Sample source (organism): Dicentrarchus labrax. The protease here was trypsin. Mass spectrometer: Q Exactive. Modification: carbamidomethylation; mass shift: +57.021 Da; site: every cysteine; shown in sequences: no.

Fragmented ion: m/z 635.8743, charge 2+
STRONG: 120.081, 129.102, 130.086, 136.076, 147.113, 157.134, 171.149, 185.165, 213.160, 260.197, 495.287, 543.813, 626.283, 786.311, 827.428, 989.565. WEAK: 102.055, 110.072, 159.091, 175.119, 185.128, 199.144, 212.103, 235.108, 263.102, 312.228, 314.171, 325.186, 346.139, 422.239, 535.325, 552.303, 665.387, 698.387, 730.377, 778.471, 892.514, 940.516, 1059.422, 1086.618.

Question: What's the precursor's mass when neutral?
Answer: 1269.734 Da [(m/z − 1.00728) × 2].

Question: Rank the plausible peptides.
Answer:
1. ALPPNLLYEIK	firm

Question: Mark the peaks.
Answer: 147.113 [y1+ +K], 260.197 [y2+ +I], 552.303 [y4+ +YE], 665.387 [y5+ +L], 778.471 [y6+ +L], 892.514 [y7+ +N], 989.565 [y8+ +P], 495.287 [y8++], 1086.618 [y9+ +P], 543.813 [y9++], 185.128 [b2+ +AL], 129.102 [y1-H2O+], 130.086 [y1-NH3+], 157.134 [a2+], 212.103 [internal-PN], 325.186 [internal-PNL], 422.239 [internal-LPPN], 535.325 [internal-PPNLL], 698.387 [internal-PPNLLY], 730.377 [internal-PNLLYE], 102.055 [imm. E], 136.076 [imm. Y]